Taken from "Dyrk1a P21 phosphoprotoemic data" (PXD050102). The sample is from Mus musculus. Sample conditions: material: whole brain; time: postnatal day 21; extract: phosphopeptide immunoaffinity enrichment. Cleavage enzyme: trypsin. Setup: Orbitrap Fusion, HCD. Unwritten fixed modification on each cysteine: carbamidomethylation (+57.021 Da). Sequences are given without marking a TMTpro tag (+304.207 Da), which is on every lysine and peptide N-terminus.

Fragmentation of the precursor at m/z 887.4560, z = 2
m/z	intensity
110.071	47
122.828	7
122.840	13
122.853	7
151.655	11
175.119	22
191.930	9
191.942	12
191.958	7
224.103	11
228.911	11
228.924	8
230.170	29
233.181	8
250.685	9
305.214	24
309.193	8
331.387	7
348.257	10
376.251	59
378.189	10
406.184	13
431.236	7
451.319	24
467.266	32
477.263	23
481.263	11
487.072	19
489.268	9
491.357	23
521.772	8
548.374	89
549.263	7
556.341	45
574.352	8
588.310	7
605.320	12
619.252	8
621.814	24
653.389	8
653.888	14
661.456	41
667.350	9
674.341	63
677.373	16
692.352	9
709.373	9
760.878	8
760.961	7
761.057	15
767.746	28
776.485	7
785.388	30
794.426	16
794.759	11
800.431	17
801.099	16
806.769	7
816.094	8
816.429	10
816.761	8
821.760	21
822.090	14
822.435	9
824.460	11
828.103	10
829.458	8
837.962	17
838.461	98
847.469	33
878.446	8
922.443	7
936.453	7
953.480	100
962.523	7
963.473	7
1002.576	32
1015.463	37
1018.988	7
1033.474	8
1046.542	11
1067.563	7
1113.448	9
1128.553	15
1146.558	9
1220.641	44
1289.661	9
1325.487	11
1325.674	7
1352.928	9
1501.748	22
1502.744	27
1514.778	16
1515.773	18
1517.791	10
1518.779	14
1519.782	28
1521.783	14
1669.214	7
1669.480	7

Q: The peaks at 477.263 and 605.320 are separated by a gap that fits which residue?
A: Observed 128.057, residue mass 128.059, matched to glutamine (Q).

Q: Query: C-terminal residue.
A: K, lysine.

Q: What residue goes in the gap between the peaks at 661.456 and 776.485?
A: Subtraction gives 115.029, which matches the residue mass of aspartate (D) (115.027).

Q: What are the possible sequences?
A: GDQS[+79.9663]PEDLPK
Match probability: 0.99
Other contenders: -

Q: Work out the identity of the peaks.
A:
838.46: precursor-H3PO4^2+
548.37: y(2)
674.34: b(4)-H3PO4
661.46: y(3)
1015.46: b(7)-H3PO4
1002.58: y(6)
451.32: y(1)
305.21: tag ion
477.26: b(2)
1128.55: b(8)-H3PO4
605.32: b(3)
1113.45: b(7)
878.45: precursor-H2O^2+
776.49: y(4)

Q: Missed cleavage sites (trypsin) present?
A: No missed sites.

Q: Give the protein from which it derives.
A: IQ domain-containing protein E (Iqce, Q6PCQ0), residues 384 to 393.

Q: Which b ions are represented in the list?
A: b2, b3 and b7.